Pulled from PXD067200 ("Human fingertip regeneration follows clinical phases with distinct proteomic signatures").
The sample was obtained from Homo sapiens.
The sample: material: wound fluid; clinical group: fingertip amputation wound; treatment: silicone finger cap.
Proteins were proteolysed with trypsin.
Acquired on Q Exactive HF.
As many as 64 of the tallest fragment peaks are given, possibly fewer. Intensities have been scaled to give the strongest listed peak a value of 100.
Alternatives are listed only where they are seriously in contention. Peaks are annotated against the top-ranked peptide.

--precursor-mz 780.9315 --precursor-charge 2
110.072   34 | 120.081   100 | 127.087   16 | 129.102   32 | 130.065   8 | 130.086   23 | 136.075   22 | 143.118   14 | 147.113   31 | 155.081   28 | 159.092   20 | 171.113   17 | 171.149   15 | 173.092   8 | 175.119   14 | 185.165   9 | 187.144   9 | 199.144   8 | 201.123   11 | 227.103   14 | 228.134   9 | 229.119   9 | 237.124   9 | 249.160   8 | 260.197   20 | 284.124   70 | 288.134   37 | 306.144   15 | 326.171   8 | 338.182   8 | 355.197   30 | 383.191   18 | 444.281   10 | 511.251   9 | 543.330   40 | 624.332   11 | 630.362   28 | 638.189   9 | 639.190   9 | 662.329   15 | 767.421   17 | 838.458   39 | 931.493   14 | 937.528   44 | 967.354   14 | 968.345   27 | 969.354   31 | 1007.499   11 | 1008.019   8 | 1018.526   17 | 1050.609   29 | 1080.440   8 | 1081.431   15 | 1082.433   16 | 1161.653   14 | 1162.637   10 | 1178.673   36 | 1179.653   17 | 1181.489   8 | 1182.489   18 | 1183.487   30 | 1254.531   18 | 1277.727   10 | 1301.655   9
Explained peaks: y1 (147.11), y2 (260.20), y4 (543.33), y5 (630.36), y6 (767.42), y7 (838.46), y8 (937.53), y9 (1050.61), y10 (1178.67), y11 (1277.73), b2 (155.08), b3 (284.12), b4 (383.19), b5 (511.25), b6 (624.33), b9 (931.49), b10 (1018.53), b12 (1301.66), y1-H2O (129.10), y1-NH3 (130.09), y10-NH3 (1161.65), a2 (127.09), a4 (355.20), int VA-CO (143.12), int VA (171.11), int EV-CO (201.12), int PE (227.10), int VQ (228.13), int EV (229.12), int PEV (326.17), imm(H) (110.07), imm(W) (159.09)
Suggested sequence: GPEVQLVAHSPWLK - 99%
Molecular formula: C73H113N19O19
Mass error: +1.6 ppm
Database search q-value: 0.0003
Neutral mass: 1559.848 Da
Order taken from the database: G1-P2, P11-W12